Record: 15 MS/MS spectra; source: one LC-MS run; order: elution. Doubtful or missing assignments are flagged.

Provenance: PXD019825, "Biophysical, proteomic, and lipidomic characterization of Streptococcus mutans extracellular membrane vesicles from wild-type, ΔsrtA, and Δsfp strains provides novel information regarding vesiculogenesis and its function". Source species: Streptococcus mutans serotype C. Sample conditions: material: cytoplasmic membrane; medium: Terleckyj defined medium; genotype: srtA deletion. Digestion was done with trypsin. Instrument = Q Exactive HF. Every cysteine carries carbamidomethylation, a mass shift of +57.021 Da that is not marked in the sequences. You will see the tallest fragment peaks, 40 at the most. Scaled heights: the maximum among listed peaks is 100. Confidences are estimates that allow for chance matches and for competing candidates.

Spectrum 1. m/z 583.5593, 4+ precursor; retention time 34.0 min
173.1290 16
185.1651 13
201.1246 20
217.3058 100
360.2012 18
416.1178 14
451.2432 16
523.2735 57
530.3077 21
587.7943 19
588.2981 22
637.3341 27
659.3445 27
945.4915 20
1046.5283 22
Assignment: VTVDKDSTVIVEGSGGKEAVANR
Reliability: fairly confident, 90%
Chemical formula: C97H167N29O37
Interpreted peaks: y11^2 (523.2735) | y13^2 (637.3341) | y6 (659.3445) | y12^2 isotope (588.2981) | y5 (530.3077) | b2 (201.1246) | b9 (945.4915) | y12^2 (587.7943) | y3 (360.2012) | y9^2 (451.2432) | a2 (173.1290)

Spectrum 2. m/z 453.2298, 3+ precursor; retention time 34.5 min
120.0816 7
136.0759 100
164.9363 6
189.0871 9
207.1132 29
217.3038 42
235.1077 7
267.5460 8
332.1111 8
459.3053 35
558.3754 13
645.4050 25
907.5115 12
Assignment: YASEDFSVGVRK
Reliability: fairly confident, 90%
Chemical formula: C60H92N16O20
Interpreted peaks: Y immonium (136.0759) | y4 (459.3053) | a2 (207.1132) | y6 (645.4050) | y5 (558.3754) | y8 (907.5115) | internal SED (332.1111) | b2 (235.1077) | F immonium (120.0816)

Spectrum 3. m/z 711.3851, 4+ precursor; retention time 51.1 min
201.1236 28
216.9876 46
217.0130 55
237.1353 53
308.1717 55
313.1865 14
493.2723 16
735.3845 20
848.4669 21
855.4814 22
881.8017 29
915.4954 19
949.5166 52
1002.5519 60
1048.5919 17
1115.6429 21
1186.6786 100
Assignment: VTSTAGHAIKANSLEADKVTLELSSTAK
Reliability: tentative, 60%
Interpreted peaks: y9 (949.5166) | b2 (201.1236) | y8 (848.4669) | y7 (735.3845) | y10 (1048.5919)
Probably mixed in: VHALFSVASPAPVK [z=2] - b2 (237.1353) | b3 (308.1717) | y10 (1002.5519) | y11 (1115.6429) | y12 (1186.6786)

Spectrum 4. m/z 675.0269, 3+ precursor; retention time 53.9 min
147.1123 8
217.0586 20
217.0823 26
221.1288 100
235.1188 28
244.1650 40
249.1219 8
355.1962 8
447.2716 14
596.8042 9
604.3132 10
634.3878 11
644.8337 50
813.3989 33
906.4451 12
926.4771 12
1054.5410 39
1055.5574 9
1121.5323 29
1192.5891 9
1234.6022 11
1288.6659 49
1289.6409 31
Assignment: QTLPVLHISQSSQTMQPK
Reliability: fairly confident, 90%
Chemical formula: C87H147N25O28S
Interpreted peaks: y2 (244.1650) | y10 (1121.5323) | internal PVLH (447.2716) | y8 (906.4451) | y11 (1234.6022) | b6-18 (634.3878) | y5 (604.3132) | y3-17 (355.1962) | y1 (147.1123)

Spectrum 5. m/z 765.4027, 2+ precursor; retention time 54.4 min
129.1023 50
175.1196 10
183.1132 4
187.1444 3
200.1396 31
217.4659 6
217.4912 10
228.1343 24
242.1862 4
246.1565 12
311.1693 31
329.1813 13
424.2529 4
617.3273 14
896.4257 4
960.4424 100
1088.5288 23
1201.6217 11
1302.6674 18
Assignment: NITLKPMDIEEAR
Reliability: confident, 99%
Chemical formula: C65H112N18O22S
Interpreted peaks: y8 (960.4424) | b3-18 (311.1693) | a2 (200.1396) | b2 (228.1343) | y9 (1088.5288) | y11 (1302.6674) | y5 (617.3273) | b3 (329.1813) | y2 (246.1565) | y10 (1201.6217) | y1 (175.1196) | internal LK (242.1862) | b4-18 (424.2529)

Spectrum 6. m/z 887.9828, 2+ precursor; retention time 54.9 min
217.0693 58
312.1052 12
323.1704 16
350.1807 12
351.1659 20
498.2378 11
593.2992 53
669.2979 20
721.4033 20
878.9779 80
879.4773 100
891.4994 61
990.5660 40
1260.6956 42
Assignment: QPAAFNGVVGIKPTYGR
Reliability: fairly confident, 90%
Chemical formula: C81H127N23O22
Interpreted peaks: prec-18^2 isotope (879.4773) | prec-18^2 (878.9779) | y8 (891.4994) | y5 (593.2992) | y12 (1260.6956) | y9 (990.5660) | b7-17 (669.2979) | b4-17 (351.1659) | b4-18 (350.1807)

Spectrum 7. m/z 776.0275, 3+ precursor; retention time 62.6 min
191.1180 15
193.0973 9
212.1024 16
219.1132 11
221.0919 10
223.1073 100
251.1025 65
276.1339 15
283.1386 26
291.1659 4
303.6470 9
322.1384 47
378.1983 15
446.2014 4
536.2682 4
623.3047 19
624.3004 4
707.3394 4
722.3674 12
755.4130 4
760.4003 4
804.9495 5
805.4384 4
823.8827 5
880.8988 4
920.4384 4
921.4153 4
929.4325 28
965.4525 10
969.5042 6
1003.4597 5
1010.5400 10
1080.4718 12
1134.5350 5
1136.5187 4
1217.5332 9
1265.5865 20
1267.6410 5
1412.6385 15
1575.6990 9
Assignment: SYAFPNAYFGKDNEVSSASGSK
Reliability: confident, 99%
Chemical formula: C103H148N26O36
Interpreted peaks: a2 (223.1073) | b2 (251.1025) | b3 (322.1384) | y18^2 (929.4325) | internal PNA (283.1386) | y13 (1265.5865) | y7 (623.3047) | internal PN (212.1024) | internal AF-28 (191.1180) | y4 (378.1983) | y11 (1080.4718) | y8 (722.3674) | internal AF (219.1132) | y10 (965.4525) | y16^2 (823.8827) | y18-18^2 (920.4384) | y3 (291.1659) | internal PNAY (446.2014) | y13-18^2 (624.3004) | y17^2 (880.8988) | y6 (536.2682)

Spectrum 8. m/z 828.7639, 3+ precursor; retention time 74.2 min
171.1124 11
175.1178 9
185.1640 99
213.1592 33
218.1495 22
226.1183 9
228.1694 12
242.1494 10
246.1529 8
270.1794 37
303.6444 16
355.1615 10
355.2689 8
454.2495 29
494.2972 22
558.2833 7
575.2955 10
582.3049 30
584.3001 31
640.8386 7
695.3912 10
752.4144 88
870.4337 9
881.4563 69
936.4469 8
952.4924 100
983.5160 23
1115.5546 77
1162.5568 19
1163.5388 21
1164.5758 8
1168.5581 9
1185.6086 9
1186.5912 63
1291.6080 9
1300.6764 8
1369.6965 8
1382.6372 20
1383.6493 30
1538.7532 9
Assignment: AAVNAAEKDITTLAYAEGLQAHAR
Reliability: confident, 99%
Chemical formula: C107H174N32O36
Interpreted peaks: y9 (952.4924) | y7 (752.4144) | y10 (1115.5546) | y8 (881.4563) | y11 (1186.5912) | b12-18^2 (584.3001) | y5 (582.3049) | y4 (454.2495) | b10 (983.5160) | internal AV (171.1124) | b3 (242.1494) | y6 (695.3912) | y1 (175.1178) | b12 (1185.6086) | b9 (870.4337) | y2 (246.1529) | y10^2 (558.2833) | b13-18^2 (640.8386)

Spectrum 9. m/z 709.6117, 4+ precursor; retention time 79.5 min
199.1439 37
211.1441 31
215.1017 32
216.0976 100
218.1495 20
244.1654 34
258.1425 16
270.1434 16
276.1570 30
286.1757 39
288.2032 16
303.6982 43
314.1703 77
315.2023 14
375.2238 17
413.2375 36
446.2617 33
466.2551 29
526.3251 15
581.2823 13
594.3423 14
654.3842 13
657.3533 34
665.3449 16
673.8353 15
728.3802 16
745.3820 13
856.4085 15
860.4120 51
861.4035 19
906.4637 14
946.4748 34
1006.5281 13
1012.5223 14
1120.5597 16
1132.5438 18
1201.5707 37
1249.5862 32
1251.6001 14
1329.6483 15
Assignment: VVDVIQSYSDSSIIKNNLDNNAAVEK
Reliability: fairly confident, 90%
Chemical formula: C121H199N33O45
Interpreted peaks: internal QS (216.0976) | b3 (314.1703) | y8 (860.4120) | a3 (286.1757) | b2 (199.1439) | y11 (1201.5707) | b4 (413.2375) | y4 (446.2617) | internal VD (215.1017) | y2 (276.1570) | y3 (375.2238) | y2-18 (258.1425) | y12^2 (665.3449) | b5 (526.3251) | y7 (745.3820) | b6 (654.3842)

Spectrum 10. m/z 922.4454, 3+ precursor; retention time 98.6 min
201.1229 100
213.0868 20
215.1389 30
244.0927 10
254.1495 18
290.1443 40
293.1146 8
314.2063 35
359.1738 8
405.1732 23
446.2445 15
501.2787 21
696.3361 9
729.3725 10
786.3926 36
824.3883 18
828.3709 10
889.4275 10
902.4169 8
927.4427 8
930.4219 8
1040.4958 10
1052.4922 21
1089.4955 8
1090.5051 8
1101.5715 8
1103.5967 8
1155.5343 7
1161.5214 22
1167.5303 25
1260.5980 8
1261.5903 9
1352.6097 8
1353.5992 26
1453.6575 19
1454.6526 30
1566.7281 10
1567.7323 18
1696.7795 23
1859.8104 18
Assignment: TVLAGSTNYYELTWDLDQYKNDR
Reliability: fairly confident, 90%
Chemical formula: C123H181N31O42
Interpreted peaks: b2 (201.1229) | y2 (290.1443) | b3 (314.2063) | y11 isotope (1454.6526) | b15-18 (1696.7795) | b10-18 (1052.4922) | y11 (1453.6575) | y12 isotope (1567.7323) | b9-18 (889.4275) | y12 (1566.7281) | y10 (1352.6097)

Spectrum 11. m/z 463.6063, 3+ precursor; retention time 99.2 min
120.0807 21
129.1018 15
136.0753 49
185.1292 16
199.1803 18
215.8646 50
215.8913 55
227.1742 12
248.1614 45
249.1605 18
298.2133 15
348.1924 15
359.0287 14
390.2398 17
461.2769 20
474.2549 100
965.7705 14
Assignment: ILYIAILDPETK
Reliability: fairly confident, 90%
Chemical formula: C66H109N13O19
Interpreted peaks: y4 (474.2549) | Y immonium (136.0753) | y2 (248.1614) | internal LYIA (461.2769) | a2 (199.1803) | b3 (390.2398) | internal IA (185.1292) | internal YIA (348.1924) | internal IAI (298.2133) | y1-18 (129.1018) | b2 (227.1742)

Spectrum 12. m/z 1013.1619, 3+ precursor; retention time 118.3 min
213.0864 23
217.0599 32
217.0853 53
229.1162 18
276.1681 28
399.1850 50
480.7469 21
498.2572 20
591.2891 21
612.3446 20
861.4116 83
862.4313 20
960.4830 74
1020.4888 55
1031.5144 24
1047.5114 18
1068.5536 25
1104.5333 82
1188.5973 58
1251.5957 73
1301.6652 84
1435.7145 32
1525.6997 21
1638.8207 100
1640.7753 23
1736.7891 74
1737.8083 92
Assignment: QRIVDGYQVELPDSWFGSVGNVWETR
Reliability: fairly confident, 90%
Chemical formula: C137H201N37O42
Interpreted peaks: b11 (1301.6652) | y7 (861.4116) | y10 (1104.5333) | b8 (960.4830) | y15 (1736.7891) | y11 (1251.5957) | b10 (1188.5973) | y2 (276.1681) | internal PD (213.0864) | y4 (591.2891) | b8^2 (480.7469) | b5 (612.3446) | y9 (1047.5114) | internal VE (229.1162)

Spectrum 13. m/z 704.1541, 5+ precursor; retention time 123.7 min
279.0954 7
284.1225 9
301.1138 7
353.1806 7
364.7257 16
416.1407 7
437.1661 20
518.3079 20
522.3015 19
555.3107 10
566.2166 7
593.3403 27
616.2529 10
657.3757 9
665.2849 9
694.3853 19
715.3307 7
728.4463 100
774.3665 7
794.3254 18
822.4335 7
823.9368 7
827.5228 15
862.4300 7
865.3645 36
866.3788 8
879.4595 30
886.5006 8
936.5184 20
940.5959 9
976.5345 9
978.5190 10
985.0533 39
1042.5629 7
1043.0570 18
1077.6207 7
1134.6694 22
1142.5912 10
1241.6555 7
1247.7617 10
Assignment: SLDDGQVSFYTGYDPTADSLHLGHLVPILVMR
Reliability: fairly confident, 90%
Chemical formula: C158H242N40O49S
Interpreted peaks: y6 (728.4463) | y18^2 (985.0533) | y10 (1134.6694) | internal TGYD (437.1661) | y17^2 (936.5184) | y4 (518.3079) | y6^2 (364.7257) | y7 (827.5228) | b6 (616.2529) | y11 (1247.7617) | y8 (940.5959) | y18-17^2 (976.5345) | internal DGQ (301.1138) | b7 (715.3307) | y19^2 (1042.5629) | internal YD (279.0954) | internal DDGQ (416.1407)

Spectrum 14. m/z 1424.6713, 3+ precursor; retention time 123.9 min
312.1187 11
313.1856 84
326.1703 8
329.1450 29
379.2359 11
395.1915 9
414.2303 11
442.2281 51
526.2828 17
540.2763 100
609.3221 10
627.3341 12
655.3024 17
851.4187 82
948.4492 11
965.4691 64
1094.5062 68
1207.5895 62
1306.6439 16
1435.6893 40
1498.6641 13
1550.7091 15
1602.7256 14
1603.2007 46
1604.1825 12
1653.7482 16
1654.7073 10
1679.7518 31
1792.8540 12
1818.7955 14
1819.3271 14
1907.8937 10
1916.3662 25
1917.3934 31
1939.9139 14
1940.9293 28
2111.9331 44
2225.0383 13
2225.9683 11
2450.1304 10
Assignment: IAQEPVSLETPIGEEDDSHLGDFIEDEVIENPVDYTTR
Reliability: fairly confident, 90%
Chemical formula: C185H283N45O71
Interpreted peaks: y4 (540.2763) | b3 (313.1856) | y7 (851.4187) | y9 (1094.5062) | y8 (965.4691) | y10 (1207.5895) | b4 (442.2281) | y12 (1435.6893) | y14 (1679.7518) | internal AQE (329.1450) | y16 isotope (1940.9293) | y5 (655.3024) | internal PVSLE (526.2828) | y11 (1306.6439) | y13 (1550.7091) | y28^2 (1602.7256) | y16 (1939.9139) | y19 (2225.0383) | internal PVSLET (627.3341) | y15 (1792.8540) | a4 (414.2303) | y8-17 (948.4492) | internal EPV (326.1703)

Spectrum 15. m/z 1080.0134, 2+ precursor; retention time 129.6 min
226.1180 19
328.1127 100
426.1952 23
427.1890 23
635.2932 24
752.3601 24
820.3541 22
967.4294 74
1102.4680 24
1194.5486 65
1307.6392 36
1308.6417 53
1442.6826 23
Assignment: [Gln->pyro-Glu]-QVTNPDDVINLFNATEEEK
Reliability: fairly confident, 90%
Chemical formula: C93H143N23O36
Interpreted peaks: internal PDD (328.1127) | y8 (967.4294) | y10 (1194.5486) | y11 isotope (1308.6417) | y11 (1307.6392) | y5 (635.2932) | y13-18^2 (752.3601) | b4 (426.1952) | y7 (820.3541)